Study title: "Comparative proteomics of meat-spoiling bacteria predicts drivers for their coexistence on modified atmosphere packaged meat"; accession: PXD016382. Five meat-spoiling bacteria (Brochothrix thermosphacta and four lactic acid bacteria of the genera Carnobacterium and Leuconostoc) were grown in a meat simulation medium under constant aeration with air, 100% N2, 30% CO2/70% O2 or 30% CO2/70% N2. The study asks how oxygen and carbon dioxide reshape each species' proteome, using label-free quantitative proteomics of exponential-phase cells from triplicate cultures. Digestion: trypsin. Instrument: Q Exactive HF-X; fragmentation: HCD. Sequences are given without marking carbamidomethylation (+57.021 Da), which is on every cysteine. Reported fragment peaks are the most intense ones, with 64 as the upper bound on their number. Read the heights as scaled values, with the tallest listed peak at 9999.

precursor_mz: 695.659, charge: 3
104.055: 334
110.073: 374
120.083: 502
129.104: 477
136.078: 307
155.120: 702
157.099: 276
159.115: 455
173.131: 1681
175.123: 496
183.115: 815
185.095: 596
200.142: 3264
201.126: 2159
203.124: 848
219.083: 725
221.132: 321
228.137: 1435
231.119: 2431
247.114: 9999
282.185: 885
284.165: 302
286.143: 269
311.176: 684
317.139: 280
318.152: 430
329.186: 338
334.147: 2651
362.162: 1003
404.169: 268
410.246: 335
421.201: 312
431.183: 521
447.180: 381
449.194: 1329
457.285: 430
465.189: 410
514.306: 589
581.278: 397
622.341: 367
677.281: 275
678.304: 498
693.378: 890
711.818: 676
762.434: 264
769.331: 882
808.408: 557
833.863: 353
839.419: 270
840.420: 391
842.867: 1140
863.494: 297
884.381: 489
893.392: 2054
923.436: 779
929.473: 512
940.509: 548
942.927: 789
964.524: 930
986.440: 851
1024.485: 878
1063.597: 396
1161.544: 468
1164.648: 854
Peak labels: y1 +R at 175.123, y5 at 622.341, y6 +A at 693.378, y7 +D at 808.408, y8 +N(deam) at 923.436, y9 +T at 1024.485, y10 +H at 1161.544, y10^2 at 581.278, y12^2 +TC at 711.818, y13^2 +D at 769.331, y14^2 +F at 842.867, y15^2 +T at 893.392, y16^2 +V at 942.927, y17^2 +S at 986.440, b2 +LS at 201.126, y14-18^2 at 833.863, y15-18^2 at 884.381, b2-18 at 183.115, b3-18 at 282.185, a2 at 173.131, immonium H at 110.073, immonium F at 120.083, immonium Y at 136.078
Proposed peptides:
- LSVTFDTCHTN(deam)DAGYNIR, 99%
Elemental formula: C88H133N25O32S; Calculated monoisotopic mass: 2083.9269 Da; Matched intensity: 33%; Backbone bonds with an ion: 13 of 17; Protein: Probable endonuclease 4 (nfo, A0A2R8A0M5); Location: 174-191; Protein's organism: Carnobacterium divergens; Precursor neutral mass: 2083.955 Da; Order taken from the database: T7-C8, G14-I17